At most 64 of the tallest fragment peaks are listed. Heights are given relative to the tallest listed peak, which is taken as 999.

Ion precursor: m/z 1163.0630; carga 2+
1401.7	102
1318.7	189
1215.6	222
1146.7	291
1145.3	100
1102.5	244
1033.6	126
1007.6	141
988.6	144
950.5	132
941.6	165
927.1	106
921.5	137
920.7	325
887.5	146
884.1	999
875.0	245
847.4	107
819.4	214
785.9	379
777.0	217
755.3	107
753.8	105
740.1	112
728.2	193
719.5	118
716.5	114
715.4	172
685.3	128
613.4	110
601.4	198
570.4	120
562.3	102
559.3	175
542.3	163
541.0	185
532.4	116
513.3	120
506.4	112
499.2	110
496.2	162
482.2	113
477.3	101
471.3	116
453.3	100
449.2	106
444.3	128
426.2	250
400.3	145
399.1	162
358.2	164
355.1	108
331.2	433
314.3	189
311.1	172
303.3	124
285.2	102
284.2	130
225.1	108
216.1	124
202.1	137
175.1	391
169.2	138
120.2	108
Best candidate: FYDPTSGGVWLNTTAGQQNIR (99%)
Modified residues: none
Theoretical neutral mass: 2324.1186 Da
Bond coverage: 9 of 20
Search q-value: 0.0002
Precursor neutral mass: 2324.111 Da
Stretches of unproven order: F1-Y2, P4-V9, T14-A15, G16-I20
Interpreted peaks: {"175.1": "y1", "426.2": "b3", "1102.5": "y10", "1215.6": "y11", "715.4": "y6", "311.1": "b2", "887.5": "y8", "988.6": "y9", "950.5": "y18(2+)", "513.3": "y4-17", "1401.7": "y12"}

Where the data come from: Proteolytic enzyme: trypsin. Measured on Orbitrap Fusion Lumos. The fragment scans are low resolution (about ±0.5 m/z).